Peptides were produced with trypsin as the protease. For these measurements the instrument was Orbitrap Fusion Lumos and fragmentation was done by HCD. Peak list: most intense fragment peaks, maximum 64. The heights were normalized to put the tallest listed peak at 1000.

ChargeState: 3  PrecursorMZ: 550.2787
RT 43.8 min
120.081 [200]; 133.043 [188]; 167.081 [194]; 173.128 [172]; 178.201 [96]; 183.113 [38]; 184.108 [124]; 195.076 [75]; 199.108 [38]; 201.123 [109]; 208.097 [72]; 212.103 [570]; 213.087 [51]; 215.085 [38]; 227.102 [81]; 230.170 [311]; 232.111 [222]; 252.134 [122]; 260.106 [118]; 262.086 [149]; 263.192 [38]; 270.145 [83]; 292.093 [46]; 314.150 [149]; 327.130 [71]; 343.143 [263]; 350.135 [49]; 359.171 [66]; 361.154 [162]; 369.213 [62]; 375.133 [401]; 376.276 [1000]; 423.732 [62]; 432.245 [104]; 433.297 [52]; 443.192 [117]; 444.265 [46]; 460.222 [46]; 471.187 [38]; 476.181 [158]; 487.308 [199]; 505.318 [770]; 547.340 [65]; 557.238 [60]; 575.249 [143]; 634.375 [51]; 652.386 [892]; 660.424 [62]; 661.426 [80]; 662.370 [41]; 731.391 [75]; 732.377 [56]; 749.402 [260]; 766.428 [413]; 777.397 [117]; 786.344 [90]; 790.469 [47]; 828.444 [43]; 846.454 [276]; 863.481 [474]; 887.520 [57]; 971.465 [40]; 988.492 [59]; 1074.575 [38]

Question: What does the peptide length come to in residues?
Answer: A total of 12 residues.

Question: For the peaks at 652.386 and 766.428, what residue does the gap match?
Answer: The gap amounts to 114.042; the matching residue is asparagine (N) at residue mass 114.043.

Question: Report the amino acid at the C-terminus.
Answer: Lysine, written K.

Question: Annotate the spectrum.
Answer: imm F (120.081) | imm C(cam) (133.043) | a2 (173.128) | b2-H2O (183.113) | internal-PN-CO (184.108) | b2 (201.123) | internal-PN (212.103) | internal-DP (213.087) | whole tag (230.170) | internal-C[Carbamidomethyl]V-CO (232.111) | internal-C[Carbamidomethyl]V (260.106) | internal-TC[Carbamidomethyl] (262.086) | internal-DPN (327.130) | b3-H2O (343.143) | internal-PNF (359.171) | b3 (361.154) | internal-C[Carbamidomethyl]VD (375.133) | y1 (376.276) | y5-NH3²⁺ (423.732) | y5²⁺ (432.245) | b4 (460.222) | internal-TC[Carbamidomethyl]VD (476.181) | y2-H2O (487.308) | y2 (505.318) | b5-H2O (557.238) | b5 (575.249) | y3-H2O (634.375) | y3 (652.386) | y4-NH3 (749.402) | y4 (766.428) | b7 (786.344) | y5-NH3 (846.454) | y5 (863.481) | y7 (1074.575)

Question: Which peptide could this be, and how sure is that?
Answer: VTC[Carbamidomethyl]VDPNPNFEK[TMT6plex] (very high, 99%)